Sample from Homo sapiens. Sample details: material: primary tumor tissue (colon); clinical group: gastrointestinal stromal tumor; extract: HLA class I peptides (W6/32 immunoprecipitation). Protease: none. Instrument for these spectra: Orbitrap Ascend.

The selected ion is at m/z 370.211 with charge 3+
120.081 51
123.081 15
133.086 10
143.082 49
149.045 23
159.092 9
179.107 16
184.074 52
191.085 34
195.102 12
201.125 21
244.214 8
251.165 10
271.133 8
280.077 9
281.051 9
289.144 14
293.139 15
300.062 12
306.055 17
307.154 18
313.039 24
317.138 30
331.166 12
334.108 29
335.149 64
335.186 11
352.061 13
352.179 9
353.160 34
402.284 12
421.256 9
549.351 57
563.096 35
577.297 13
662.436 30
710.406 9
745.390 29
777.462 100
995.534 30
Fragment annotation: imm. F (120.08), b(2) (201.13), internal-SMD (334.11), y(3) (402.28), y(4) (549.35), y(5) (662.44), y(6) (777.46), y(8) (995.53)
Rank 1: ISMDIFVRK
Assignment confidence: secure
Modified residues: none
Monoisotopic mass: 1107.6111 Da
Explained intensity: 34%
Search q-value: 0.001
Organism: Homo sapiens
Measured neutral mass: 1107.611 Da